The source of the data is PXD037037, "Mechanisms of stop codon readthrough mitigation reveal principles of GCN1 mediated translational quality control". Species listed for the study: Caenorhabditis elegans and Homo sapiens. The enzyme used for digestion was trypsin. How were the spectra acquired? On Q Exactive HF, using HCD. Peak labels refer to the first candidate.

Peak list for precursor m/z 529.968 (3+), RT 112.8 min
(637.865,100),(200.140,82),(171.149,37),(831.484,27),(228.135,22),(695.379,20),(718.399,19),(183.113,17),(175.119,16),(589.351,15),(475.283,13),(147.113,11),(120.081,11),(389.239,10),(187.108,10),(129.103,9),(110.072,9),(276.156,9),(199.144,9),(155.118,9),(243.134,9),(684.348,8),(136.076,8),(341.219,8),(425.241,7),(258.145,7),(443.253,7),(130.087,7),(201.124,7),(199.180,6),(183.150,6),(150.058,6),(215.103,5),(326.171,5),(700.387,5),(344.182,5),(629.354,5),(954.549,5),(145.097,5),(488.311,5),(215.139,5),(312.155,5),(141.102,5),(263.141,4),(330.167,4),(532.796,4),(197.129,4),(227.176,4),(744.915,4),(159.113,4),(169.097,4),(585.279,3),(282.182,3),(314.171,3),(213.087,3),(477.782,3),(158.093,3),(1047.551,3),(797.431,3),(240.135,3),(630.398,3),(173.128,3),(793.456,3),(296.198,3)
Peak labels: 175.119 [y1 +R]; 630.398 [y6]; 793.456 [y7 +Y]; 475.283 [y8²⁺ +R]; 532.796 [y9²⁺ +D]; 637.865 [y11²⁺ +PI]; 695.379 [y12²⁺ +D]; 744.915 [y13²⁺ +V]; 199.144 [b2 +VV]; 314.171 [b3 +D]; 158.093 [y1-NH3]; 1047.551 [y9-NH3]; 629.354 [y11-NH3²⁺]; 171.149 [a2]; 312.155 [internal VDP]; 326.171 [internal DPI]; 425.241 [internal VDPI]; 136.076 [immonium Y]
ID: VVDPIDRYTALAVR (secure, 99%)
Monoisotopic mass: 1586.8780 Da; Share of listed intensity explained: 37%; Bond coverage: 8 of 13; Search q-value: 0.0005; Protein: Mitochondrial import inner membrane translocase subunit Tim21 (CELE_F32A11.1, O62198); Organism: Caenorhabditis elegans; Neutral mass: 1586.882 Da; Residues whose order the peaks leave open: P4-I5, T9-V13